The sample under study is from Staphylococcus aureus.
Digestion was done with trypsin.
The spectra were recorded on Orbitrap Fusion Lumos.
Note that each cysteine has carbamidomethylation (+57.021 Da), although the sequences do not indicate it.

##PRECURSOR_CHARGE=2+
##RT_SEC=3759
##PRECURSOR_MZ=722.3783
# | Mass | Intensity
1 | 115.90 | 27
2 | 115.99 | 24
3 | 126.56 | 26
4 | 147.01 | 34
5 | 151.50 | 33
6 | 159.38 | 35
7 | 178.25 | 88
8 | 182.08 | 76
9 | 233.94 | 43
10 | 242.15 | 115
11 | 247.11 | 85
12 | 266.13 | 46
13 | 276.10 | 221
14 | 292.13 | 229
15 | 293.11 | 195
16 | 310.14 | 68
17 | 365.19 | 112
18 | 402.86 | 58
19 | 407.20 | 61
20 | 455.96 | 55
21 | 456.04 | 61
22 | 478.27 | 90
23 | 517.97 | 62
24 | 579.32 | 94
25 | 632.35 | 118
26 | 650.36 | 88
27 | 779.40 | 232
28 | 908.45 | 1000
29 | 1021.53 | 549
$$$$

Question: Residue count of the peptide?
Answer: The peptide is 12 residues long.

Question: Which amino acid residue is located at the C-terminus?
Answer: Tyrosine (Y).

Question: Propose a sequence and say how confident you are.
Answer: {"VQHLTAEEIIQY": "99%"}

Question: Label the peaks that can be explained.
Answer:
  182.08 y1
  242.15 int(IQ)
  292.13 y2-H2O
  293.11 y2-NH3
  310.14 y2
  365.19 b3
  478.27 b4
  579.32 b5
  632.35 b6-H2O
  650.36 b6
  779.40 b7
  908.45 b8
  1021.53 b9